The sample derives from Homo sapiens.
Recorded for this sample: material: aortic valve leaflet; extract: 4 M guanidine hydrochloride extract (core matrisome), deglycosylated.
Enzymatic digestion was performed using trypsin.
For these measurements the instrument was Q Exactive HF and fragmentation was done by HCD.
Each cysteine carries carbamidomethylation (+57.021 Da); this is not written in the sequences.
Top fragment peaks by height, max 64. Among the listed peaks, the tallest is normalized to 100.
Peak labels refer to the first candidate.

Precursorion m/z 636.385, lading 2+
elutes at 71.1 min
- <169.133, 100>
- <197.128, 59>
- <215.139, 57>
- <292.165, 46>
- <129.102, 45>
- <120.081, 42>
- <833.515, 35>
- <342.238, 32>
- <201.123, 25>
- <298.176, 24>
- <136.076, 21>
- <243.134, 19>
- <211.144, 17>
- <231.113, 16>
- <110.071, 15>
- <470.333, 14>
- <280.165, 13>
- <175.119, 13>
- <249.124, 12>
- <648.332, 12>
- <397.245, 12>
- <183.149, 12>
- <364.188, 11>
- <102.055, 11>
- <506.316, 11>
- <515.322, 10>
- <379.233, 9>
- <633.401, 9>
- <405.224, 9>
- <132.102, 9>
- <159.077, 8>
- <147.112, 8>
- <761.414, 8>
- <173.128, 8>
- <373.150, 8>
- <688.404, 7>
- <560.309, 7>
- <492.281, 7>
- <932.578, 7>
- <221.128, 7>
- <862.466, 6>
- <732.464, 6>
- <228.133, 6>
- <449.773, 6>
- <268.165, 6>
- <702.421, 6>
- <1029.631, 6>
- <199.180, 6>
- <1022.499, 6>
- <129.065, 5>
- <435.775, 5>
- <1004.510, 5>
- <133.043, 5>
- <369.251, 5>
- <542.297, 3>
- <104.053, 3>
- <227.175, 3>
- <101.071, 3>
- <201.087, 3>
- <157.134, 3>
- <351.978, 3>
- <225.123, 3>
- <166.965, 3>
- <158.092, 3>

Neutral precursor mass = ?
From (m/z − 1.00728) × 2 we get 1270.755 Da.

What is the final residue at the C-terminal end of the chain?
Leucine or isoleucine, L/I.

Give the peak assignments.
132.102 y1 +I, 342.238 y3 +PI, 470.333 y4 +K, 633.401 y5 +Y, 732.464 y6 +V, 833.515 y7 +T, 932.578 y8 +V, 1029.631 y9 +P, 515.322 y9 2+, 243.134 b2 +EI, 227.175 y2-H2O, 506.316 y9-H2O 2+, 225.123 b2-H2O, 102.055 a1, 215.139 a2, 280.165 int PVT-H2O, 298.176 int PVT, 364.188 int TVY, 397.245 int PVTV, 492.281 int TVYK, 560.309 int PVTVY, 688.404 int PVTVYK, 136.076 immonium Y

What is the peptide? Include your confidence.
EIPVTVYKPII
Confidence in the match: confident, 99%
Not ruled out: none found

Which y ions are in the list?
y1, y3, y4, y5, y6, y7, y8 and y9.

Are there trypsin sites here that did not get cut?
None were missed.